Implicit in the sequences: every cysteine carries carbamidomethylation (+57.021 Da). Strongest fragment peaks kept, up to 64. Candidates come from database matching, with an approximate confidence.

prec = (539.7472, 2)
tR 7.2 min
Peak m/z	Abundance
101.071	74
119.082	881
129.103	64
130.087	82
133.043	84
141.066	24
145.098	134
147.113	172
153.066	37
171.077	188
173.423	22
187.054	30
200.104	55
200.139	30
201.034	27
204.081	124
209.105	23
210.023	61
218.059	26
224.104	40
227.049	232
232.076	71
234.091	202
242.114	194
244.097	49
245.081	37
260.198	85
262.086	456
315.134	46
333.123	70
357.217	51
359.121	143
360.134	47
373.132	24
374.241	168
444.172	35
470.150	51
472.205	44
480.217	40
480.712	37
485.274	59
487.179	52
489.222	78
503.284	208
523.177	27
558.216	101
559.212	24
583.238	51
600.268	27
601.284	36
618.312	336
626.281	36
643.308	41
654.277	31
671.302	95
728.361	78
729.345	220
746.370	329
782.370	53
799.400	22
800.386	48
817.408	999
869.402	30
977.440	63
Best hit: TCAQDENIK
Posterior probability: 99%
Modified residues: only the fixed ones | Formula: C42H71N13O18S | Explained intensity: 63% | Measured neutral mass: 1077.480 Da | Stretches of unproven order: none
Matched peaks: 101.071 = imm. Q; 129.103 = y1-H2O; 130.087 = y1-NH3; 133.043 = imm. C(cam); 147.113 = y1; 200.104 = int. AQ; 204.081 = int. CA-CO; 232.076 = int. CA; 234.091 = a2; 260.198 = y2; 262.086 = b2; 333.123 = b3; 357.217 = y3-NH3; 359.121 = int. DEN; 360.134 = int. CAQ; 374.241 = y3; 444.172 = int. AQDE; 472.205 = int. DENI; 480.217 = y8-H2O 2+; 480.712 = y8-NH3 2+; 485.274 = y4-H2O; 487.179 = int. QDEN; 489.222 = y8 2+; 503.284 = y4; 601.284 = y5-NH3; 618.312 = y5; 728.361 = y6-H2O; 729.345 = y6-NH3; 746.370 = y6; 799.400 = y7-H2O; 800.386 = y7-NH3; 817.408 = y7; 977.440 = y8

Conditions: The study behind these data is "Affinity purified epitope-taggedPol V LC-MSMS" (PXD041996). The biological material was derived from Arabidopsis thaliana. Recorded for this sample: strain: T87 cell line; material: cultured cells; genotype: stably expressing 3xFLAG-10xHis-NRPE1 and GFP; extract: anti-FLAG affinity purified Pol V complex; medium: JPL3 medium. The protein sample was treated with trypsin for digestion. Instrument: Q Exactive (fragmentation by HCD).